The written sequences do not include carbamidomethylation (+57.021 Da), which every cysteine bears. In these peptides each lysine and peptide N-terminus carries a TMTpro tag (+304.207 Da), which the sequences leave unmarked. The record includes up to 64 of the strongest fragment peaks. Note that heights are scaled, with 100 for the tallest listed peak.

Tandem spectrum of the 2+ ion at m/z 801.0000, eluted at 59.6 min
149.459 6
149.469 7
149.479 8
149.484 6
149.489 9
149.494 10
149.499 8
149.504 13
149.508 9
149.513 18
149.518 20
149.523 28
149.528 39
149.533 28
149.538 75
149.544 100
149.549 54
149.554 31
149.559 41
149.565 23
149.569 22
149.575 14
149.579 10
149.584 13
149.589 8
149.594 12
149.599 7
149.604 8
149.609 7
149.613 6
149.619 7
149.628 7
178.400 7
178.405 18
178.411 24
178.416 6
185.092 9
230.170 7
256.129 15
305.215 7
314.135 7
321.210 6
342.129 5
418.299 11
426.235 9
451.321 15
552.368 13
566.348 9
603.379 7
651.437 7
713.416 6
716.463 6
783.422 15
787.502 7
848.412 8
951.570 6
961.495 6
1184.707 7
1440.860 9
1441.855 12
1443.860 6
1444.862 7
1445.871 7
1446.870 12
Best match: IANLAYVTK (confidence 0.90)
Modifications: only the fixed ones
Calculated mass: 1599.9845 Da
Share of listed intensity explained: 8%
Protein match: Helicase MOV-10 (MOV10, Q9HCE1)
Protein positions: 63-71
Explained peaks: y1 = 451.32, y2 = 552.37, b1 = 418.30, y3 = 651.44, b5 = 787.50, whole tag = 305.22, b3 = 603.38, b4 = 716.46

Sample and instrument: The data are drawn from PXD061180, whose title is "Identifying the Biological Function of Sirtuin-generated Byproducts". This one is from Homo sapiens. Sample details: strain: HCT116; material: cell lysate; extract: soluble fraction after 48-58 °C heat gradient; multiplexed treatments: water control, O-acetyl-ADP-ribose, ADP-ribose, nicotinamide, NAD, AMP (1 mM each). The protease used was trypsin. Instrument: Orbitrap Fusion Lumos (fragmentation by HCD).